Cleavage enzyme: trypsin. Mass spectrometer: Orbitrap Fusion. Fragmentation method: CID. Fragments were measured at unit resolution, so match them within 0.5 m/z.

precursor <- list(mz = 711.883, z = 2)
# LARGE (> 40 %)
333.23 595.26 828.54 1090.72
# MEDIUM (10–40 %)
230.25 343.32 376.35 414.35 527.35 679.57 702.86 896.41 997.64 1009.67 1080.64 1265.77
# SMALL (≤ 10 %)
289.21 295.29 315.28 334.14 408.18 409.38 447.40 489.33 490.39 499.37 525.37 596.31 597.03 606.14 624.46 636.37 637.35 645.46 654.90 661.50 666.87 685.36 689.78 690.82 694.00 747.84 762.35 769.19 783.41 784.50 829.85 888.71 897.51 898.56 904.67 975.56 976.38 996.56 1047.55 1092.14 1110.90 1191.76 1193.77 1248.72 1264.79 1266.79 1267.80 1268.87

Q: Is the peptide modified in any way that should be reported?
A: Yes: a TMT 6/10/11-plex tag on the N-terminus.

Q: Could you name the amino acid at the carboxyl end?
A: Residue: arginine (R).

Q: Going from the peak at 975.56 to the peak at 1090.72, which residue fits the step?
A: The interval measures 115.16 and matches aspartate (D), residue mass 115.03.

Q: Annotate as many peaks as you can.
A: y3+ +TGR 333.23; y5+ +FD 595.26; y7+ +WD 896.41; y8+ +I 1009.67; y9+ +A 1080.64; b1+ +(+229.16)-L 343.32; b2+ +A 414.35; b3+ +I 527.35; b5+ +WD 828.54; b6+ +F 975.56; b7+ +D 1090.72; b8+ +T 1191.76; b9+ +G 1248.72; a1+ 315.28; a3+ 499.37; prec-H2O++ 702.86; y5+ isotope 596.31; y7+ isotope 897.51; b6+ isotope 976.38

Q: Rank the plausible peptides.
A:
  (+229.16)-LAIWDFDTGR (prob. 0.99)

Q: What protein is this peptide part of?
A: WD40 repeat-like protein (PAPYR_9760, A0ABQ8UB82), residues 39 to 48.

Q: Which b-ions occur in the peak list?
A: b1, b2, b3, b5, b6, b7, b8 and b9.

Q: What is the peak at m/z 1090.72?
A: Ion: b7+. m/z: 1090.72. Corresponds to the first 7 residues (LAIWDFD), charge 1+.

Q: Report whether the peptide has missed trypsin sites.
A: None present.